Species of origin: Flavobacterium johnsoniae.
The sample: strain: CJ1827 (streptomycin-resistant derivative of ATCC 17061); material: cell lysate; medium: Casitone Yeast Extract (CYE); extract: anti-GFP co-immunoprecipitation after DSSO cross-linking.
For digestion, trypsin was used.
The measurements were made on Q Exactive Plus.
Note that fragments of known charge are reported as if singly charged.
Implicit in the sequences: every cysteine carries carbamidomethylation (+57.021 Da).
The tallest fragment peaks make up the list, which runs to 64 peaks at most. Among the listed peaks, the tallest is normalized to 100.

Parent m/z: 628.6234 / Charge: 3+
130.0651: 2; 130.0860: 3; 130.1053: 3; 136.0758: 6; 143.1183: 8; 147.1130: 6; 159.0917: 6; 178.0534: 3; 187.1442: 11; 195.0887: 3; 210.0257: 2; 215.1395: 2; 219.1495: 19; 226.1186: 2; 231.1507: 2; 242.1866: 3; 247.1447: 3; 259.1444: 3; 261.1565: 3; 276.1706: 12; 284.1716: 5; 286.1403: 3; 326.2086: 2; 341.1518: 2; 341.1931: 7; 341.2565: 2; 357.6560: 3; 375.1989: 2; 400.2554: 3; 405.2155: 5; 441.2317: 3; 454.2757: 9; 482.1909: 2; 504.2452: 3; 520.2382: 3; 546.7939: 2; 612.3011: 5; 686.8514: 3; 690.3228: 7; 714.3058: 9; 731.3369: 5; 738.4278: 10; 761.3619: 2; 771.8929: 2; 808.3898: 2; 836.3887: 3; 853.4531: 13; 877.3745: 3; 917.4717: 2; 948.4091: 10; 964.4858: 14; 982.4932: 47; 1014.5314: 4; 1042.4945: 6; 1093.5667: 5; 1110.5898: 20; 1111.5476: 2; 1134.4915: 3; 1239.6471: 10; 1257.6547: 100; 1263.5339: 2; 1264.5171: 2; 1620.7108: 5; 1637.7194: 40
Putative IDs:
1. FVPERTDDYAWENNK [firm]
Mods: none; Calculated monoisotopic mass: 1882.8486 Da; Intensity explained: 23%; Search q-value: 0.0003; Neutral mass: 1882.848 Da
Annotation: [(130.0860, "y1-17"), (136.0758, "imm Y"), (147.1130, "y1"), (159.0917, "imm W"), (219.1495, "a2"), (247.1447, "b2"), (261.1565, "y2"), (375.1989, "y3"), (504.2452, "y4"), (690.3228, "y5"), (714.3058, "int. PERTDD"), (761.3619, "y6"), (1620.7108, "y13-17"), (1637.7194, "y13")]